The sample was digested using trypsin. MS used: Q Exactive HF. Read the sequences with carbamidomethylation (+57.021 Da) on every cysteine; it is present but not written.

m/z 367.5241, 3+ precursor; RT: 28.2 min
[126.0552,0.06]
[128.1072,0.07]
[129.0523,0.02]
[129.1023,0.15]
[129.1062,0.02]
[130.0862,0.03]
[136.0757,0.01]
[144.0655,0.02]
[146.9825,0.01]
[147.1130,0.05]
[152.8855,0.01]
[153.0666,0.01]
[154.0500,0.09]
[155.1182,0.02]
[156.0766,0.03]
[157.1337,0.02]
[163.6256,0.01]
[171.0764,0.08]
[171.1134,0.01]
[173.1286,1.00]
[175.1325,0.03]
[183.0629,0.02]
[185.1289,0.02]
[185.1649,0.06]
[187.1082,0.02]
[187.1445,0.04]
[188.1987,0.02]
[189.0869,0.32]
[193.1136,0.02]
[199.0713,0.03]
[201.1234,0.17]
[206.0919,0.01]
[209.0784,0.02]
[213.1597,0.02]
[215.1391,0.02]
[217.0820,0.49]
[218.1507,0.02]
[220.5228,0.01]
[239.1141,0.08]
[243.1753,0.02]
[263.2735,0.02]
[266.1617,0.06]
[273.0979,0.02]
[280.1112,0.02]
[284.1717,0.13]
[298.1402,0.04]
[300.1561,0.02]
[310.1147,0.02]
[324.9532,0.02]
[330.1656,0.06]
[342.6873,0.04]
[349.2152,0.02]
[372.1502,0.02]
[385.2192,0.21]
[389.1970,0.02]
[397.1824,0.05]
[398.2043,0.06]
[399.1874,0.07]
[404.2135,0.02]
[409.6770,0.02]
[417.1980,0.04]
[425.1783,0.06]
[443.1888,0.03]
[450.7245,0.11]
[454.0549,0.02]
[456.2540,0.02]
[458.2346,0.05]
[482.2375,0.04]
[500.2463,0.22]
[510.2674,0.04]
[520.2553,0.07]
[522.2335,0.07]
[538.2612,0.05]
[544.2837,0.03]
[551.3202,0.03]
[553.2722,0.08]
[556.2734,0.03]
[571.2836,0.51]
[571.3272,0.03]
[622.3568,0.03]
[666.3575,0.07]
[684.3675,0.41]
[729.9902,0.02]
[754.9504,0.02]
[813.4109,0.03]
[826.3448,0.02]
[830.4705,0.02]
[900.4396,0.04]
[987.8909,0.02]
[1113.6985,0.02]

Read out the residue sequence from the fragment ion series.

Charge 3+ and m/z 367.5241 put the neutral mass of the precursor at 1099.550 Da.

y ladder, read from the C-terminal end, beginning with water plus a proton (19.018):
y1 147.1130: +128.0952 = K
y2 284.1717: +137.0587 = H
y3 385.2192: +101.0475 = T
y4 500.2463: +115.0271 = D
y5 571.2836: +71.0373 = A
y6 684.3675: +113.0839 = L/I
y7 813.4109: +129.0434 = E
y8 900.4396: +87.0287 = S
Going from the last y ion to the whole peptide (MH+): 200.12 = tentatively L/I + S, or T + V, order unknown

Beginning at a proton (1.007), read the b ions from the N-terminus:
b2 201.1234: +200.1161 = tentatively L/I + S, or T + V, order unknown
b4 417.1980: +216.0746 = tentatively D + T, or E + S, order unknown

From these steps alone: [200.1161]SELADTHK. L stands for leucine or isoleucine, which have the same mass.

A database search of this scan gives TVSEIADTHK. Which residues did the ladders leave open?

Gap 200.1161 -> TV (200.116)
Calculated mass 1099.551 Da; observed 1099.550 Da.

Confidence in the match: very high
Fragment ions:
a2: 173.1286
y5: 571.2836
int(SE): 217.0820
y6: 684.3675
int(SE-CO): 189.0869
y4: 500.2463
y3: 385.2192
b2: 201.1234
y1-H2O: 129.1023
y2: 284.1717
y8++: 450.7245
int(TH): 239.1141
y5-H2O: 553.2722
b4-H2O: 399.1874
y6-H2O: 666.3575
y7-H2O++: 398.2043
int(SEI): 330.1656
y2-H2O: 266.1617
int(ADTH): 425.1783
y1: 147.1130
y6++: 342.6873
b4: 417.1980
y4-H2O: 482.2375
y8: 900.4396
y1-NH3: 130.0862
y7: 813.4109
int(SE-H2O): 199.0713
int(IA): 185.1289
int(VS): 187.1082
int(IAD): 300.1561
int(IA-CO): 157.1337
y3++: 193.1136